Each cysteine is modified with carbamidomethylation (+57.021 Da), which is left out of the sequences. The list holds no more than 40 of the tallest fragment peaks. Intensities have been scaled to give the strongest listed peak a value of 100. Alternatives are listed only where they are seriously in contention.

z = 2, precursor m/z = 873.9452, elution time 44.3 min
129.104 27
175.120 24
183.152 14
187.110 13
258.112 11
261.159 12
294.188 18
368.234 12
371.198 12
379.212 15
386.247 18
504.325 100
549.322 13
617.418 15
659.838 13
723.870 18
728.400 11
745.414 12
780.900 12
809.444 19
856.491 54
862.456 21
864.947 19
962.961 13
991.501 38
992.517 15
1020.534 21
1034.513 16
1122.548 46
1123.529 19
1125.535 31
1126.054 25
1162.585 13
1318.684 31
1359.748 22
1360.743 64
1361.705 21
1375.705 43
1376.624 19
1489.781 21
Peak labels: 175.120: y1 +R; 379.212: y3 +GF; 549.322: y5 +GL; 862.456: y8 +NAQ; 991.501: y9 +E; 1122.548: y10 +M; 1318.684: y12 +PV; 659.838: y12(2+); 1375.705: y13 +G; 780.900: y15(2+) +GQ; 187.110: b2 +VS; 864.947: prec-18(2+)
Sequence: VSGQGPVMENAQGLGFR, probability 0.99
Modified residues: none
Theoretical neutral mass: 1745.8519 Da
Backbone bonds with an ion: 9 of 16
Precursor neutral mass: 1745.876 Da
Cleavage: one end was not made by the enzyme
Residues the ladder does not order: V1-S2, G3-Q4, P6-V7, N10-Q12, G13-L14, G15-F16

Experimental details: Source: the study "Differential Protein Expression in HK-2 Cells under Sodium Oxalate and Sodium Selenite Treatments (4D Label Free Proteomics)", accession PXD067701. The sample was sourced from Homo sapiens. Recorded for this sample: strain: HK-2; material: cells. Digested with trypsin. The instrument was Q Exactive, and the fragmentation method was HCD.